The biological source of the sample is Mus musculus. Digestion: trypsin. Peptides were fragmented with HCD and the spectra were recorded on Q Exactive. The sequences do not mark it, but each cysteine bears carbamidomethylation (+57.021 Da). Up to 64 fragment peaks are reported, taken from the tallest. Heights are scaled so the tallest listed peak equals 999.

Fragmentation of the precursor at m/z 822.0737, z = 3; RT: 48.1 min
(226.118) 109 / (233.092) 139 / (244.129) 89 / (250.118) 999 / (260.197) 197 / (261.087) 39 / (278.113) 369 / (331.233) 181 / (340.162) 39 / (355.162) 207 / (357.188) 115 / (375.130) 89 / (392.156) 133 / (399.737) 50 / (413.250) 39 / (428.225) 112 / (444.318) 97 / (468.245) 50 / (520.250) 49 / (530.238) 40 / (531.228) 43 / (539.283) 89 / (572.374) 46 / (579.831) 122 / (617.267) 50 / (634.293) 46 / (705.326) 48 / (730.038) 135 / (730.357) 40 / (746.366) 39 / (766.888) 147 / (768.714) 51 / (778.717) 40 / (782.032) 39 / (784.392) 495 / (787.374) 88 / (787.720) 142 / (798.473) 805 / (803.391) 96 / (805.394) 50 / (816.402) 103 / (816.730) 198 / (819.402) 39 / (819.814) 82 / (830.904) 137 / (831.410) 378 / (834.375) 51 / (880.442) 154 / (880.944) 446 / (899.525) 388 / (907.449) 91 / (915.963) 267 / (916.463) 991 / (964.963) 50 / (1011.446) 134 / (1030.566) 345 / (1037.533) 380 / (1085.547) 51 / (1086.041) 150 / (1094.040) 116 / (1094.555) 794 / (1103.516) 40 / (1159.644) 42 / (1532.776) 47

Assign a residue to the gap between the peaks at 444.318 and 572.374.
A residue mass of 128.059, that of glutamine (Q), matches the observed gap of 128.056.

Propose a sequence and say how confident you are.
NYNK(gg)AVEEEDKMTPEQLAIK (confidence 0.99)

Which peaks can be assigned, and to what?
int. DK 244.13, a2 250.12, y2 260.20, b2-NH3 261.09, b2 278.11, y3 331.23, int. PEQ 355.16, int. NK(gg) 357.19, b3-NH3 375.13, b3 392.16, y7^2 399.74, int. K(gg)AV 413.25, int. NK(gg)A 428.23, y4 444.32, int. PEQL 468.25, int. YNK(gg) 520.25, int. PEQLA 539.28, y5 572.37, y10^2 579.83, b4-NH3 617.27, b4 634.29, b5 705.33, b6-NH3 787.37, y7 798.47, prec-NH3^3 816.40, prec-NH3^3 M+1 816.73, y14^2 830.90, y15^2 880.44, y8 899.53, y16-NH3^2 907.45, y16^2 915.96, y9 1030.57, y18-NH3^2 1085.55, y18^2 1094.04

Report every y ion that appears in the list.
y2, y3, y4, y5, y7, y8, y9, y10, y14, y15, y16 and y18.

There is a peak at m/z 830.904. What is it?
Identity of m/z 830.904: y14^2 - the last 14 residues (EEEDKMTPEQLAIK), charge 2+.